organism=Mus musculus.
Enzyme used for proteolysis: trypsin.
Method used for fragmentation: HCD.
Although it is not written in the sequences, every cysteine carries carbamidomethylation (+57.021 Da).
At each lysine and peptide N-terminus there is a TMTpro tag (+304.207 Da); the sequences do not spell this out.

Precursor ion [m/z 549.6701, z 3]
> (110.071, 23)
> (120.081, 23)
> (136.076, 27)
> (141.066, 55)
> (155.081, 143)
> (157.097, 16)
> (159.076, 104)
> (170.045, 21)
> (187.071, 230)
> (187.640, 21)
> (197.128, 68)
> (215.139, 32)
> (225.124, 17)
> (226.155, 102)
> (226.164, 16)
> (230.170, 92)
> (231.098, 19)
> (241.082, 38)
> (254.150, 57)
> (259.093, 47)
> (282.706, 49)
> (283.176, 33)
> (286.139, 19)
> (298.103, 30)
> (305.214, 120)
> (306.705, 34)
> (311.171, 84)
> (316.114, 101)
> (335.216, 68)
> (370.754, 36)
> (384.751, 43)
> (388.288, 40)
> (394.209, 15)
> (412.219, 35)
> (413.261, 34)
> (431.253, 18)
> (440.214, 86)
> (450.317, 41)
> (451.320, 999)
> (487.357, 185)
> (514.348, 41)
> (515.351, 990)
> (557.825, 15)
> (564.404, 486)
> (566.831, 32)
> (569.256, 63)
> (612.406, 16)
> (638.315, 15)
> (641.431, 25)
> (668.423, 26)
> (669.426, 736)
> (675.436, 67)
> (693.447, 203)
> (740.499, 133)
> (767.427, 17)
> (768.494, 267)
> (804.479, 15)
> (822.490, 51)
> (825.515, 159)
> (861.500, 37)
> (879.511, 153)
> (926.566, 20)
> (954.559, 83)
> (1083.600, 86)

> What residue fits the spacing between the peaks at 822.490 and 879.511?
The separation is 57.021, consistent with glycine (G) at residue mass 57.021.

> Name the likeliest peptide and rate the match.
PLPGVGEELK
Confidence: 0.99

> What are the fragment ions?
int PG 155.081 | int GV 157.097 | int GE-28 159.076 | int GE 187.071 | y1(2+) 226.164 | int EE-28 231.098 | int EE-18 241.082 | int PGV 254.150 | int EE 259.093 | y2(2+) 282.706 | int VGE 286.139 | int GEE-18 298.103 | cleaved tag 305.214 | int PGVG 311.171 | int GEE 316.114 | y5-18(2+) 431.253 | int PGVGE 440.214 | y1 451.320 | a2 487.357 | b2 515.351 | y8-18(2+) 557.825 | y2 564.404 | y8(2+) 566.831 | int PGVGEE 569.256 | b3 612.406 | a4 641.431 | b4 669.426 | y3-18 675.436 | y3 693.447 | a5 740.499 | b5 768.494 | y4-18 804.479 | y4 822.490 | b6 825.515 | y5-18 861.500 | y5 879.511 | a7 926.566 | b7 954.559 | b8 1083.600

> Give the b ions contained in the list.
b2, b3, b4, b5, b6, b7 and b8.

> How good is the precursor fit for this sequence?
Expected m/z 549.6706; deviation -0.9 ppm.

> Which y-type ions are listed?
y1, y2, y3, y4, y5 and y8.